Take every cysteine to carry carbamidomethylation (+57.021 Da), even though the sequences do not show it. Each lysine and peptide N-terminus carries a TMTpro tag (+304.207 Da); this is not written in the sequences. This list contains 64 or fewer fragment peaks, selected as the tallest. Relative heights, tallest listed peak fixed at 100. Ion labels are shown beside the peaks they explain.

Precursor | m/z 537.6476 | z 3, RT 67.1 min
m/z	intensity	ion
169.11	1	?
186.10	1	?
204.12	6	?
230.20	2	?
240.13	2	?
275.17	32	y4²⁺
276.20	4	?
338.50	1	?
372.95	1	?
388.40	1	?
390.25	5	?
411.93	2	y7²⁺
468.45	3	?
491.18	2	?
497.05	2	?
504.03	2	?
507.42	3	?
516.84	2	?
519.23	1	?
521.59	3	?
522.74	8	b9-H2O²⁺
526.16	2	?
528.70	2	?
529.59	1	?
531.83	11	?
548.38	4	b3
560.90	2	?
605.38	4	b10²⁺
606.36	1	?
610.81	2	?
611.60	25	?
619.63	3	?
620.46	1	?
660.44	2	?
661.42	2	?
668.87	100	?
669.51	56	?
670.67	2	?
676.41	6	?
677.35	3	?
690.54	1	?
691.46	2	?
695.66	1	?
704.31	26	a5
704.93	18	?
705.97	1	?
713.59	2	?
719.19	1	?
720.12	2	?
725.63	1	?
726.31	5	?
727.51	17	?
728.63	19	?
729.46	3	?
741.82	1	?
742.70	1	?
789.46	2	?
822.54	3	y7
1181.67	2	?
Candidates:
- VGSLAGSSVFLNR 80%
Precursor neutral mass: 1609.921 Da

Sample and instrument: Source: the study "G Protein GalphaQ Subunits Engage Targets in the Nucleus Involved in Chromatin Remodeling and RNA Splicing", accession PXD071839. The sample comes from Homo sapiens. enzyme=trypsin. Acquisition: CID on Orbitrap Fusion. Fragment m/z values are accurate only to about 0.5.